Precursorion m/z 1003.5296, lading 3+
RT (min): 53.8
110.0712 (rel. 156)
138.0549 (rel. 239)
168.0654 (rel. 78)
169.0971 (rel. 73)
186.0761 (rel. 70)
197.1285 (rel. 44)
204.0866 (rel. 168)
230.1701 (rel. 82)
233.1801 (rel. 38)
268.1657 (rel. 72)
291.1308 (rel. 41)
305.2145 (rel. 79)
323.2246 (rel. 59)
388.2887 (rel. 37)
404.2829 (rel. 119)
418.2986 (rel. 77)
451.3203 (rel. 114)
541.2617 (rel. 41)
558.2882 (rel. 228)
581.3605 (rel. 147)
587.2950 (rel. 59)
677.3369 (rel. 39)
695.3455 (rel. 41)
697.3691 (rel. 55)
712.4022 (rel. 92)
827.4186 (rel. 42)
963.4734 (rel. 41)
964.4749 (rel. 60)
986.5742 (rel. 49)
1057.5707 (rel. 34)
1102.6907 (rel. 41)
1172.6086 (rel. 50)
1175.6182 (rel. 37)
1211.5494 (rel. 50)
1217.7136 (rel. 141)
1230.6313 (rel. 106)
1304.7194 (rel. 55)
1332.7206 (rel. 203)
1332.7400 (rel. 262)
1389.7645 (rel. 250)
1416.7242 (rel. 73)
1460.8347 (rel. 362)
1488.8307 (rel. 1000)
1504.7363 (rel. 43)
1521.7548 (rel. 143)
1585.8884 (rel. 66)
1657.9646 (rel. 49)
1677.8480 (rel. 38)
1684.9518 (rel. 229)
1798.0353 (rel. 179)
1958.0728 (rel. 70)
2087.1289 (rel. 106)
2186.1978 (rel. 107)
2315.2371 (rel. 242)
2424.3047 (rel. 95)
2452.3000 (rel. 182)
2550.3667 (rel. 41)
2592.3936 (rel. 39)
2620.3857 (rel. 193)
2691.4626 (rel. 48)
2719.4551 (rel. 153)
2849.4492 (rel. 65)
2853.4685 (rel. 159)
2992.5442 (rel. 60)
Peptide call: (tmtpro)-VHK(tmtpro)EDDGVPVIC(cam)QVEHPAVTGN (prob. 99%)
Modifications: a TMTpro tag on the N-terminus, a TMTpro tag on K3 and carbamidomethylation on C12; Chemical formula: C118[13C]14H212N32[15N]4O41S; Calculated monoisotopic mass: 3007.5683 Da; Error: -0.4 ppm; Intensity explained: 47%; Backbone bonds with an ion: 13 of 21; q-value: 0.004; Protein match: Cell adhesion molecule 1 (Cadm1, Q6AYP5); Location: 212-233; Observed mass: 3007.567 Da; Residues whose order the peaks leave open: H2-E4, Q13-E15, P17-V19, T20-N22
Ion assignments: b8 = 1488.8307, a8 = 1460.8347, b6 = 1332.7400, b7 = 1389.7645, b10 = 1684.9518, y6 = 558.2882, b11 = 1798.0353, imm H = 110.0712, b5 = 1217.7136, b1 = 404.2829, tag ion = 305.2145, internal PAV = 268.1657, b12 = 1958.0728, b9 = 1585.8884, internal PVIC(cam)QV = 697.3691, y11 = 1211.5494, y7 = 695.3455, y3 = 291.1308, b4 = 1102.6907, y6-NH3 = 541.2617, y7-H2O = 677.3369

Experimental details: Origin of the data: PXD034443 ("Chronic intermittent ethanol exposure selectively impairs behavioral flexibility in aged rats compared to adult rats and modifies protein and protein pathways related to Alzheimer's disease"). The biological source of the sample is Rattus norvegicus. The sample: material: hippocampus; time: young adult (8 weeks old at start); tmt mix: ethanol gavage and water gavage rats; fraction: 20. Proteolysis was carried out with trypsin. MS instrument: Q Exactive HF.